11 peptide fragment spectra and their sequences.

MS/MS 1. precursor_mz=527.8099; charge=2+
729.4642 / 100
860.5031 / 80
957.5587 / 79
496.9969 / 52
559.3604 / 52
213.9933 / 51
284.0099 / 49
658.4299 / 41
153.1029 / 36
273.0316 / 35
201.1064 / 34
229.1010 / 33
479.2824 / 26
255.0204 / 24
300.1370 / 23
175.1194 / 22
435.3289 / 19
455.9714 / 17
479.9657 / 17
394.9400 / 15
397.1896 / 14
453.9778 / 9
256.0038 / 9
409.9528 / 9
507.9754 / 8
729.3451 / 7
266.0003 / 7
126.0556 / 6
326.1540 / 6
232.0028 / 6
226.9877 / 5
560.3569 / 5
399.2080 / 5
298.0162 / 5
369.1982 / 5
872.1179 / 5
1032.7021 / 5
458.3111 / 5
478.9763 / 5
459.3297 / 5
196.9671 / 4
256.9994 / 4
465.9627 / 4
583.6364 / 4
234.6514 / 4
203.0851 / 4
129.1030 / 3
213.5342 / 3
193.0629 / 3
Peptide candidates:
  PPMAVTLGLR | confident, 99%
Elemental formula: C47H83N13O12S
From protein: Protein phosphatase EYA4 (EYA4, O95677)
Protein positions: 399-408
Observed mass: 1053.605 Da
Order taken from the database: L7-L9
Fragment assignments: y1 at 175.1194 | internal-PM-CO at 201.1064 | internal-MA at 203.0851 | internal-PM at 229.1010 | internal-PMA at 300.1370 | b3 at 326.1540 | a4 at 369.1982 | b4 at 397.1896 | internal-PMAV at 399.2080 | y4 at 458.3111 | y9++ at 479.2824 | y5 at 559.3604 | y6 at 658.4299 | y7 at 729.4642 | y8 at 860.5031 | y9 at 957.5587

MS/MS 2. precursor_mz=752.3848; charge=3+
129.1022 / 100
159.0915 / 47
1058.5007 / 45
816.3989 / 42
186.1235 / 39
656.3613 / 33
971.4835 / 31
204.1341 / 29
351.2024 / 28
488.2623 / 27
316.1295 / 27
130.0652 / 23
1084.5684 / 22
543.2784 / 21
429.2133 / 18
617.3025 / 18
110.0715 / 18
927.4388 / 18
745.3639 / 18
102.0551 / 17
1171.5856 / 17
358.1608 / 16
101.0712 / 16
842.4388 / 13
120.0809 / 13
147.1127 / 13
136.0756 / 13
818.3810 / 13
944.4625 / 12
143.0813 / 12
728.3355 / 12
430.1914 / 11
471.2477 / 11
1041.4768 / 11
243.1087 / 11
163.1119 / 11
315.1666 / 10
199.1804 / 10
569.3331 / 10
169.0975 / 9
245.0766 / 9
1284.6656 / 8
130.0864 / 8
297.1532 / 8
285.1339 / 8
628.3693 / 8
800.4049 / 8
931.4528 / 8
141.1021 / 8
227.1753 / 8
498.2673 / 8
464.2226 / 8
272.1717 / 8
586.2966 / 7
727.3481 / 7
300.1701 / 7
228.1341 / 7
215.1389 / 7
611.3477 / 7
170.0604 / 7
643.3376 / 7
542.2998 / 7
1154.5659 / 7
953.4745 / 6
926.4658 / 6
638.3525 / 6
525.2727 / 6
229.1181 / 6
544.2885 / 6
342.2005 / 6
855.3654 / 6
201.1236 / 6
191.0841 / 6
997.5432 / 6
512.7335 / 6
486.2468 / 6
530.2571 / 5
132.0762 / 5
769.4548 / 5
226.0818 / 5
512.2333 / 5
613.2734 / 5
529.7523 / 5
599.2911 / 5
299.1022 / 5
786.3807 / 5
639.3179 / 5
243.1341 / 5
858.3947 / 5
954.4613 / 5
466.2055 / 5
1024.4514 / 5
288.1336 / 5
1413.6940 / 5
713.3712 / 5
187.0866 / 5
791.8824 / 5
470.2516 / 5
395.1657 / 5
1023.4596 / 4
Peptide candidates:
  GKEDLIWELLNQAQEHFGK | confident, 99%
Elemental formula: C102H155N27O31
From protein: Serotransferrin (TF, P02787)
Protein positions: 277-295
Observed mass: 2254.133 Da
Order taken from the database: G1-K2
Fragment assignments: immonium Q at 101.0712 | immonium E at 102.0551 | immonium H at 110.0715 | immonium F at 120.0809 | y1-H2O at 129.1022 | y1-NH3 at 130.0864 | y1 at 147.1127 | immonium W at 159.0915 | b2-NH3 at 169.0975 | b2 at 186.1235 | internal-LI-CO at 199.1804 | internal-DL-CO at 201.1236 | y2 at 204.1341 | internal-EL-CO at 215.1389 | internal-LI at 227.1753 | internal-LN at 228.1341 | internal-DL at 229.1181 | internal-NQ at 243.1087 | internal-EL at 243.1341 | internal-ED at 245.0766 | internal-HF at 285.1339 | internal-WE-CO at 288.1336 | b3-H2O at 297.1532 | internal-IW at 300.1701 | b3 at 315.1666 | internal-WE at 316.1295 | internal-DLI at 342.2005 | y3 at 351.2024 | internal-EDL at 358.1608 | internal-QEH at 395.1657 | internal-IWE at 429.2133 | b4 at 430.1914 | y8-NH3++ at 464.2226 | internal-AQEH at 466.2055 | y4-H2O at 470.2516 | internal-EDLI at 471.2477 | b8++ at 486.2468 | y4 at 488.2623 | b5-H2O at 525.2727 | y9++ at 529.7523 | y9++ isotope at 530.2571 | internal-LIWE at 542.2998 | b5 at 543.2784 | y10++ at 586.2966 | y5-H2O at 599.2911 | y5 at 617.3025 | a6 at 628.3693 | b6-H2O at 638.3525 | b6 at 656.3613 | y6-H2O at 727.3481 | y6-NH3 at 728.3355 | y6 at 745.3639 | y13-NH3++ at 791.8824 | y13++ at 800.4049 | y7 at 816.3989 | b7 at 842.4388 | y8-NH3 at 927.4388 | y8 at 944.4625 | b8-H2O at 953.4745 | b8-NH3 at 954.4613 | b8 at 971.4835 | y9-NH3 at 1041.4768 | y9 at 1058.5007 | b9 at 1084.5684 | y10-NH3 at 1154.5659 | y10 at 1171.5856 | y11 at 1284.6656

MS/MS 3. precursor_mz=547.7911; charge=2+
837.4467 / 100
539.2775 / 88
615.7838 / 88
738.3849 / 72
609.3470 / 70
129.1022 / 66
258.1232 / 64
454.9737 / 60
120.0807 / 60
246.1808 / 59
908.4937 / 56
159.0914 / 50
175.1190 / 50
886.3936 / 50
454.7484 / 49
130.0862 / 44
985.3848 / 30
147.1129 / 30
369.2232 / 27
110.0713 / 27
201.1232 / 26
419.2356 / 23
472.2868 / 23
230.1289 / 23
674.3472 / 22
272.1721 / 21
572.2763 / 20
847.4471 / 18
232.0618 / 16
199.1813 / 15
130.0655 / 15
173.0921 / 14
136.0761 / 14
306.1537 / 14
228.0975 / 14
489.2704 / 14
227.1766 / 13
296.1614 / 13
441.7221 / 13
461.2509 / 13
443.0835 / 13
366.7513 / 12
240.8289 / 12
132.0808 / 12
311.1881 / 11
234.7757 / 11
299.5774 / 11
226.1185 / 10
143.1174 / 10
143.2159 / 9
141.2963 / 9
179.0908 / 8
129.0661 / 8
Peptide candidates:
  WAVEHSLPR | confident, 99%
Elemental formula: C50H75N15O13
From protein: Leucine-rich repeat-containing protein 27 (LRRC27, Q9C0I9)
Protein positions: 171-179
Observed mass: 1093.568 Da
Order taken from the database: S6-L7
Fragment assignments: immonium H at 110.0713 | immonium W at 159.0914 | y1 at 175.1190 | internal-SL at 201.1232 | a2 at 230.1289 | b2 at 258.1232 | y2 at 272.1721 | y7++ at 419.2356 | y8++ at 454.7484 | y4 at 472.2868 | precursor-NH3++ at 539.2775 | y5 at 609.3470 | y6 at 738.3849 | y7 at 837.4467 | y8 at 908.4937

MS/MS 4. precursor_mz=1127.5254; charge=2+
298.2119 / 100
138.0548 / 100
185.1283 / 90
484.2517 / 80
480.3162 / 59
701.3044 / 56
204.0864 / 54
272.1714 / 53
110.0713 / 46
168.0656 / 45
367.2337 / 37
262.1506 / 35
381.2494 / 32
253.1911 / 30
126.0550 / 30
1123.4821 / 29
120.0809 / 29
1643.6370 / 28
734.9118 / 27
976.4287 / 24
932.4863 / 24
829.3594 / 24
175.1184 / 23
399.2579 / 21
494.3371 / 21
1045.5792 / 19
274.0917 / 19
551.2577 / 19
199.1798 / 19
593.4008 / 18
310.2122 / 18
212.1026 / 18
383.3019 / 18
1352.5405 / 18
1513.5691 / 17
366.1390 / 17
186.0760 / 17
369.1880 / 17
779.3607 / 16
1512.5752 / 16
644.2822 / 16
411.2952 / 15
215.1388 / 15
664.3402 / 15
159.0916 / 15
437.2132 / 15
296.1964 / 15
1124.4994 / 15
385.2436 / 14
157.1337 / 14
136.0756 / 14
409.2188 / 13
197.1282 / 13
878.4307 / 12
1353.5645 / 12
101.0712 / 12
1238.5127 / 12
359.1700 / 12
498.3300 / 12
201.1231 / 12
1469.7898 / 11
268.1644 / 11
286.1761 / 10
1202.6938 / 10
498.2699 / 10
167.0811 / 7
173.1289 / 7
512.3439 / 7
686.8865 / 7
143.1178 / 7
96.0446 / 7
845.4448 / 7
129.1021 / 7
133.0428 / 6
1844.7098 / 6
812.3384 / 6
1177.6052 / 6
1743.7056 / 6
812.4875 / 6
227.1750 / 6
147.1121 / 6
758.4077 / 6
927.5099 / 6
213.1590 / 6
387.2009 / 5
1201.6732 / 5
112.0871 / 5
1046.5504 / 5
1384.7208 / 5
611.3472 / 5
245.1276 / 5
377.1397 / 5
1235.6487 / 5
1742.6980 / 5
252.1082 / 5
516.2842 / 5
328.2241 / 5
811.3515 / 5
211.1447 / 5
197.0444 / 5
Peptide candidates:
  LALITVMC[+57.0215]NDFFQGC[+57.0215]PDRP | confident, 99%
Elemental formula: C98H152N26O29S3
From protein: Protein S100-A2 (S100A2, P29034)
Protein positions: 80-98
Observed mass: 2253.036 Da
Order taken from the database: L1-A2, M7-N9, D10-F11, R18-P19
Fragment assignments: immonium Q at 101.0712 | immonium R-NH3 at 112.0871 | immonium F at 120.0809 | immonium C(cam) at 133.0428 | a2 at 157.1337 | b2 at 185.1283 | y2 at 272.1714 | b3 at 298.2119 | internal-LIT-H2O at 310.2122 | internal-LIT at 328.2241 | y3-H2O at 369.1880 | a4 at 383.3019 | y3 at 387.2009 | internal-ALIT at 399.2579 | b4 at 411.2952 | y4 at 484.2517 | b5-H2O at 494.3371 | b5 at 512.3439 | b6-H2O at 593.4008 | y5 at 644.2822 | y6 at 701.3044 | y7-H2O at 811.3515 | y7-NH3 at 812.3384 | y7 at 829.3594 | y8 at 976.4287 | y10 at 1238.5127 | y13 at 1643.6370 | y14 at 1742.6980 | y14 isotope at 1743.7056

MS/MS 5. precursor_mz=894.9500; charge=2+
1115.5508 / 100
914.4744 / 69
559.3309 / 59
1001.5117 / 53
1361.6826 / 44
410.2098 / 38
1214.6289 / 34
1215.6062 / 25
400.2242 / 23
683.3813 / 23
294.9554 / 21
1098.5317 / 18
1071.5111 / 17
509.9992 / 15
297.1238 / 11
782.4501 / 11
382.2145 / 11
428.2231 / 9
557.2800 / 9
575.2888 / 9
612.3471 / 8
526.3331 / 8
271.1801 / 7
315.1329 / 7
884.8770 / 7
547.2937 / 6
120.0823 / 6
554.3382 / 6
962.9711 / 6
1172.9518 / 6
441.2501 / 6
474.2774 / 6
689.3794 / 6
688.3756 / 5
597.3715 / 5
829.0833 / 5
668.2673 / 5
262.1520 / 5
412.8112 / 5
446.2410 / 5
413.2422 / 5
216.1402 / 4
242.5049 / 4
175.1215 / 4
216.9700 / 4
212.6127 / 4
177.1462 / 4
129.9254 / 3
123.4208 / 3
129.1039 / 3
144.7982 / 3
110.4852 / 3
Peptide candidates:
  EAGGLFVNSPEEPSLSR | confident, 99%
Elemental formula: C77H121N21O28
From protein: Bifunctional epoxide hydrolase 2 (EPHX2, P34913)
Protein positions: 424-440
Observed mass: 1787.885 Da
Order taken from the database: E1-G4, P10-E11, P13-L15
Fragment assignments: immonium F at 120.0823 | y1 at 175.1215 | y2 at 262.1520 | b4-H2O at 297.1238 | b4 at 315.1329 | a5 at 400.2242 | b5-H2O at 410.2098 | b5 at 428.2231 | internal-LFVN at 474.2774 | a6 at 547.2937 | b6-H2O at 557.2800 | y5 at 559.3309 | b6 at 575.2888 | y6 at 688.3756 | y8 at 914.4744 | y9 at 1001.5117 | y10-NH3 at 1098.5317 | y10 at 1115.5508 | y11 at 1214.6289 | y12 at 1361.6826

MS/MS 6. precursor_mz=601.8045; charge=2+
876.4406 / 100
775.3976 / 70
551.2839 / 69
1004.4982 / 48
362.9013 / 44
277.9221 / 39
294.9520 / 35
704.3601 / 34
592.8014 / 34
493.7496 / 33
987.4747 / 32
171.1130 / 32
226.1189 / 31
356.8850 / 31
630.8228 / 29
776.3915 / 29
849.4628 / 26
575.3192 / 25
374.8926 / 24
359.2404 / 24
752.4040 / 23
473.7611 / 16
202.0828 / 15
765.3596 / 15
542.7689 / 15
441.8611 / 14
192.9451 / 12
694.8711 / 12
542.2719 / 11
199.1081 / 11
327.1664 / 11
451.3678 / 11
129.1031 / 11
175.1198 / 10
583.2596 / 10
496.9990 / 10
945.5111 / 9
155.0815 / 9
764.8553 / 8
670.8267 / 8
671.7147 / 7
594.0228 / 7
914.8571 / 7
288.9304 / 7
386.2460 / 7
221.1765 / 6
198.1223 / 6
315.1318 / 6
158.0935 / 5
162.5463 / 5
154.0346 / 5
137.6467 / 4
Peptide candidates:
  TPQTAETDAIR | confident, 99%
Elemental formula: C49H83N15O20
From protein: EARP and GARP complex-interacting protein 1 (EIPR1, Q53HC9)
Protein positions: 19-29
Observed mass: 1201.594 Da
Order taken from the database: T7-D8, A9-I10
Fragment assignments: y1-NH3 at 158.0935 | a2 at 171.1130 | y1 at 175.1198 | internal-PQ-CO at 198.1223 | b2 at 199.1081 | internal-PQ at 226.1189 | b3 at 327.1664 | y3 at 359.2404 | y9-H2O++ at 493.7496 | y10-H2O++ at 542.2719 | y10-NH3++ at 542.7689 | y10++ at 551.2839 | y5 at 575.3192 | precursor-H2O++ at 592.8014 | y6 at 704.3601 | y7 at 775.3976 | y8 at 876.4406 | y9-NH3 at 987.4747 | y9 at 1004.4982

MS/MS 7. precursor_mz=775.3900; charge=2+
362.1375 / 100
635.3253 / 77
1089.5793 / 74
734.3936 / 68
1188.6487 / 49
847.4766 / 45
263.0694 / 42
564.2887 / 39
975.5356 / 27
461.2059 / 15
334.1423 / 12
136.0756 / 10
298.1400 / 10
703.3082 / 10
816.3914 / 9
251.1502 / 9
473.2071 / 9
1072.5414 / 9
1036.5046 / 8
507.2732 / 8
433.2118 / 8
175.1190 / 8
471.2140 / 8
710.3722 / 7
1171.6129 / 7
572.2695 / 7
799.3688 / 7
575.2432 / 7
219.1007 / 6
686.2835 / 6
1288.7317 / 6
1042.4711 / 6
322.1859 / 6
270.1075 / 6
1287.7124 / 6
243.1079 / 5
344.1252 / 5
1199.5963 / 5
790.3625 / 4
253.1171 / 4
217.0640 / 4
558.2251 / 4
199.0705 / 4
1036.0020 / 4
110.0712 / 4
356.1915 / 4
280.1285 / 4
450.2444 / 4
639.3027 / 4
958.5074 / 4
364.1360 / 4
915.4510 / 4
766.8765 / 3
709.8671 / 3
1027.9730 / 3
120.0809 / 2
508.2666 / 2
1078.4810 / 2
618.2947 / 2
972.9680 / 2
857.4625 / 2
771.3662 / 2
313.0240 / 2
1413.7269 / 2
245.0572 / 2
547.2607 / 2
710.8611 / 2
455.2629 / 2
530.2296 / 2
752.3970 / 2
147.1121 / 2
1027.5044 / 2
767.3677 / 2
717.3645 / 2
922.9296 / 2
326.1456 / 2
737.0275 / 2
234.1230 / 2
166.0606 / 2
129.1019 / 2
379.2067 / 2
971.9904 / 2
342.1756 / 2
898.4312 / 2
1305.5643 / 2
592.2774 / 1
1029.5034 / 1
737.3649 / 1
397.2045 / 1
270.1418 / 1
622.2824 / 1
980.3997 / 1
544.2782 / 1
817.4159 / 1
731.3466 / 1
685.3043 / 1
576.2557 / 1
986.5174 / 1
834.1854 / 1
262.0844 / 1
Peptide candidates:
  M[+15.9949]DVVNQLVAGGQFR | confident, 99%
Elemental formula: C66H108N20O21S
From protein: Synaptophysin (SYP, P08247)
Protein positions: 7-20
Observed mass: 1548.765 Da
Order taken from the database: M1-D2
Fragment assignments: immonium F at 120.0809 | y1 at 175.1190 | b2-CH4SO at 199.0705 | internal-NQ at 243.1079 | b2-H2O at 245.0572 | b2 at 263.0694 | b3-CH4SO at 298.1400 | y2 at 322.1859 | a3 at 334.1423 | internal-VNQ at 342.1756 | b3-H2O at 344.1252 | internal-NQL at 356.1915 | b3 at 362.1375 | b4-CH4SO at 397.2045 | a4 at 433.2118 | y3 at 450.2444 | internal-VNQL at 455.2629 | b4 at 461.2059 | y5-NH3 at 547.2607 | b5-NH3 at 558.2251 | y5 at 564.2887 | b5 at 575.2432 | y6-NH3 at 618.2947 | y6 at 635.3253 | b6-NH3 at 686.2835 | b6 at 703.3082 | y7-NH3 at 717.3645 | y7 at 734.3936 | b7-CH4SO at 752.3970 | precursor-NH3++ at 766.8765 | b7-NH3 at 799.3688 | b7 at 816.3914 | y8 at 847.4766 | b8-NH3 at 898.4312 | b8 at 915.4510 | y9-NH3 at 958.5074 | y9 at 975.5356 | y10 at 1089.5793 | y11-NH3 at 1171.6129 | y11 at 1188.6487 | y12 at 1287.7124

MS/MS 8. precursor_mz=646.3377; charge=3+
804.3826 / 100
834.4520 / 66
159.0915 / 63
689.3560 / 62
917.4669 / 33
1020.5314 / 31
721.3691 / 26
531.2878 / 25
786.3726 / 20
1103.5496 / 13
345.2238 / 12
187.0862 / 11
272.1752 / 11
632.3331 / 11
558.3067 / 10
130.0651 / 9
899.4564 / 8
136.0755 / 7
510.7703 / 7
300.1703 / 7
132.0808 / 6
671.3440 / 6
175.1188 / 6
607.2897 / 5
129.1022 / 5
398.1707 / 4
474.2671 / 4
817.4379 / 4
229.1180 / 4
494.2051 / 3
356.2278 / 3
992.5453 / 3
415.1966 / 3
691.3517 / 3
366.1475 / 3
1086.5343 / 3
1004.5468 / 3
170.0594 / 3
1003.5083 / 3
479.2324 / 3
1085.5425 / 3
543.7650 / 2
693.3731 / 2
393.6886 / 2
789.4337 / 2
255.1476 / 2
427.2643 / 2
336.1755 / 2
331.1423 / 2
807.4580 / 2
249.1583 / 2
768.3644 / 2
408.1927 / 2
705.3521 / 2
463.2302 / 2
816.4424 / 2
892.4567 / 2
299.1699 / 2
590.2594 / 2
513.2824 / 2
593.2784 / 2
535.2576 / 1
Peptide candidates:
  KVQAMYIWIDGTGEGLR | confident, 99%
Elemental formula: C87H137N23O25S
From protein: Glutamine synthetase (GLUL, P15104)
Protein positions: 25-41
Observed mass: 1935.991 Da
Order taken from the database: K1-Q3, G15-L16
Fragment assignments: immonium Y at 136.0755 | immonium W at 159.0915 | y1 at 175.1188 | internal-ID at 229.1180 | internal-IW-CO at 272.1752 | internal-VQA at 299.1699 | internal-IW at 300.1703 | internal-QAM at 331.1423 | y7-H2O++ at 336.1755 | y3 at 345.2238 | b3 at 356.2278 | internal-AMY at 366.1475 | y8-H2O++ at 393.6886 | internal-MYI at 408.1927 | internal-WID at 415.1966 | b4 at 427.2643 | internal-YIW at 463.2302 | y4 at 474.2671 | internal-AMYI at 479.2324 | internal-QAMY at 494.2051 | b8++ at 510.7703 | y5-H2O at 513.2824 | y5 at 531.2878 | y10-NH3++ at 543.7650 | b5 at 558.3067 | y6 at 632.3331 | y7-H2O at 671.3440 | y7 at 689.3560 | a6 at 693.3731 | b6 at 721.3691 | y8-H2O at 786.3726 | y8 at 804.3826 | b7-H2O at 816.4424 | b7 at 834.4520 | y9-H2O at 899.4564 | y9 at 917.4669 | b8-NH3 at 1003.5083 | b8 at 1020.5314 | y10-H2O at 1085.5425 | y10 at 1103.5496

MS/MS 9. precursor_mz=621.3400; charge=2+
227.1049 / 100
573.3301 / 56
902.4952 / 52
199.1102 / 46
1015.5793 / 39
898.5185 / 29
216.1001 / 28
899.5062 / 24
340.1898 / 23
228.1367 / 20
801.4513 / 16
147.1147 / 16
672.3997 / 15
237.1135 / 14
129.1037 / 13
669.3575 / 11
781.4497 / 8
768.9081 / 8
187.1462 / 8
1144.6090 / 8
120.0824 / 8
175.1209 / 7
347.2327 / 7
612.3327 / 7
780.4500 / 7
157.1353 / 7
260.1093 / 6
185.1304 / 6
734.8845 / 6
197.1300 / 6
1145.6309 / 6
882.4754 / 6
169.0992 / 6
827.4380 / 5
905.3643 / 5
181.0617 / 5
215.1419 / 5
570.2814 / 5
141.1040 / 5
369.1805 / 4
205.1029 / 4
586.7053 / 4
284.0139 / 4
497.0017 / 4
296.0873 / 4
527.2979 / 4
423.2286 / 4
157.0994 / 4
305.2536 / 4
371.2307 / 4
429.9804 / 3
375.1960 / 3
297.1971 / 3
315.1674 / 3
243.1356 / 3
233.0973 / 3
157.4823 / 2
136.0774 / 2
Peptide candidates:
  PEITEVPESIK | confident, 99%
Elemental formula: C55H92N12O20
From protein: CMT1A duplicated region transcript 15 protein (CDRT15, Q96T59)
Protein positions: 134-144
Observed mass: 1240.665 Da
Order taken from the database: P7-E8, S9-I10
Fragment assignments: y1-H2O at 129.1037 | y1 at 147.1147 | internal-IT-CO at 187.1462 | internal-VP at 197.1300 | a2 at 199.1102 | internal-IT at 215.1419 | b2 at 227.1049 | internal-EI at 243.1356 | b3 at 340.1898 | y3 at 347.2327 | b4-H2O at 423.2286 | b5 at 570.2814 | y5 at 573.3301 | precursor-H2O++ at 612.3327 | b6 at 669.3575 | y6 at 672.3997 | y7 at 801.4513 | y8 at 902.4952 | y9 at 1015.5793 | y10 at 1144.6090

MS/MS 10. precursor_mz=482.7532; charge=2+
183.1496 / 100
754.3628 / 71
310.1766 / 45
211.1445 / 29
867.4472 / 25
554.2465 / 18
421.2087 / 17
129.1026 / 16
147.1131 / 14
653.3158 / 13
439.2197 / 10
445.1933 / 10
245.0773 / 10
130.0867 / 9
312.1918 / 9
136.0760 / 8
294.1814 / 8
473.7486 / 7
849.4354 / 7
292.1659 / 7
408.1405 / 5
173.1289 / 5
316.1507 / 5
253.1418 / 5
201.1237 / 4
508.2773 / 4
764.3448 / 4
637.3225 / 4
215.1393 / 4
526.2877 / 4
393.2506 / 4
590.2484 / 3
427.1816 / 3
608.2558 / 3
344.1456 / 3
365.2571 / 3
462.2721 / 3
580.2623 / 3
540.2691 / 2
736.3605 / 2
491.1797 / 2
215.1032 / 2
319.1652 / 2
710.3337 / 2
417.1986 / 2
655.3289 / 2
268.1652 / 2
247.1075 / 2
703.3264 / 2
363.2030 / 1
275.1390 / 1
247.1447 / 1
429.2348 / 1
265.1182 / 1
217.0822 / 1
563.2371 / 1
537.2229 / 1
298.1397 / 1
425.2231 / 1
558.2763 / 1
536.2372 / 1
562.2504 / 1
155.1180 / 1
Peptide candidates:
  PLTVDEYK | confident, 99%
Elemental formula: C44H69N9O15
From protein: Cytoplasmic phosphatidylinositol transfer protein 1 (PITPNC1, Q9UKF7)
Protein positions: 11-18
Observed mass: 963.492 Da
Order taken from the database: none
Fragment assignments: y1-H2O at 129.1026 | y1-NH3 at 130.0867 | immonium Y at 136.0760 | y1 at 147.1131 | internal-TV-CO at 173.1289 | a2 at 183.1496 | internal-TV at 201.1237 | b2 at 211.1445 | internal-VD at 215.1032 | internal-LT at 215.1393 | internal-DE-CO at 217.0822 | internal-DE at 245.0773 | y2-H2O at 292.1659 | b3-H2O at 294.1814 | internal-TVD-H2O at 298.1397 | y2 at 310.1766 | b3 at 312.1918 | internal-TVD at 316.1507 | internal-VDE at 344.1456 | b4-H2O at 393.2506 | internal-DEY at 408.1405 | y3-H2O at 421.2087 | y7-H2O++ at 425.2231 | internal-LTVD at 429.2348 | y3 at 439.2197 | internal-TVDE at 445.1933 | precursor-H2O++ at 473.7486 | b5-H2O at 508.2773 | b5 at 526.2877 | y4-H2O at 536.2372 | y4-NH3 at 537.2229 | y4 at 554.2465 | b6-H2O at 637.3225 | y5 at 653.3158 | b6 at 655.3289 | y6 at 754.3628 | y7-H2O at 849.4354 | y7 at 867.4472

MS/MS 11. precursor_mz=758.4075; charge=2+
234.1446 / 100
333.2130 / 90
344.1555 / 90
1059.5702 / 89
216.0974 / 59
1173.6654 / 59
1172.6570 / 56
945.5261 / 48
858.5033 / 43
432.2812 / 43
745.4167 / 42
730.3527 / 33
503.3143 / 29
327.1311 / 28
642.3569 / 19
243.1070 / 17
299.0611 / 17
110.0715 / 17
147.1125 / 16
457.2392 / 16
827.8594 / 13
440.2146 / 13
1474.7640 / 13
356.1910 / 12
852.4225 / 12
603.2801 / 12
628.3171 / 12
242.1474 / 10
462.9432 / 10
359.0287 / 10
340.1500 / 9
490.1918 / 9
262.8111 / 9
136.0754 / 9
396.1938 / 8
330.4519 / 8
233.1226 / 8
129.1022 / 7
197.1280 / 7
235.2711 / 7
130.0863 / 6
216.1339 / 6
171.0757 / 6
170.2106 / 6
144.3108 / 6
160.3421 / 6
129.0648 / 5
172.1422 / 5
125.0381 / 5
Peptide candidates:
  TNQLNSLNQAVVSK | confident, 99%
Elemental formula: C63H110N20O23
From protein: COP9 signalosome complex subunit 2 (COPS2, P61201)
Protein positions: 428-441
Observed mass: 1514.800 Da
Order taken from the database: T1-N2, N8-Q9
Fragment assignments: y1-H2O at 129.1022 | y1-NH3 at 130.0863 | y1 at 147.1125 | b2 at 216.0974 | y2-H2O at 216.1339 | y2 at 234.1446 | internal-QL at 242.1474 | internal-NQ at 243.1070 | b3-NH3 at 327.1311 | y3 at 333.2130 | b3 at 344.1555 | internal-NQL at 356.1910 | y4 at 432.2812 | b4-NH3 at 440.2146 | b4 at 457.2392 | y5 at 503.3143 | y12-NH3++ at 642.3569 | y7 at 745.4167 | y8 at 858.5033 | y9 at 945.5261 | y10 at 1059.5702 | y11 at 1172.6570 | y11 isotope at 1173.6654

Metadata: Species sampled: Homo sapiens. Frag. method: HCD.